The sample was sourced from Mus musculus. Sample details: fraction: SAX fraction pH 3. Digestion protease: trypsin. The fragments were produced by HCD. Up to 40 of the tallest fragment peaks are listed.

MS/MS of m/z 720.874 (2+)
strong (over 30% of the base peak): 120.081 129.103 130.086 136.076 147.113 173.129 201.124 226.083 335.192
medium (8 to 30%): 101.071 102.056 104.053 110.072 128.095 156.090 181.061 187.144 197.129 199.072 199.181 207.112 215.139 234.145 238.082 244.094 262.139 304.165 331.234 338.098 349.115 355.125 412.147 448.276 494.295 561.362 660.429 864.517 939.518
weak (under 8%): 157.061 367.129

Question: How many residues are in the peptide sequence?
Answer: 13 amino acid residues.

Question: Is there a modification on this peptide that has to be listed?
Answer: Nope.

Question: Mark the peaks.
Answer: [(129.103, "y1-18"), (120.081, "imm F"), (147.113, "y1"), (335.192, "y3"), (226.083, "b2-18"), (130.086, "y1-17"), (448.276, "y4"), (864.517, "y8"), (304.165, "internal-GFV"), (234.145, "y2"), (244.094, "b2"), (561.362, "y5"), (412.147, "b4-18"), (102.056, "a1"), (215.139, "internal-LT"), (660.429, "y6"), (187.144, "internal-LT-28"), (197.129, "internal-LT-18"), (355.125, "b3-18")]

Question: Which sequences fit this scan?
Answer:
* ENEGFGFVILTSK (confidence 0.99)

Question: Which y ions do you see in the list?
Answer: y1, y2, y3, y4, y5, y6 and y8.

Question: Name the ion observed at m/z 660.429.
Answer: That peak, m/z 660.429, is y6: the last 6 residues (VILTSK), charge 1+.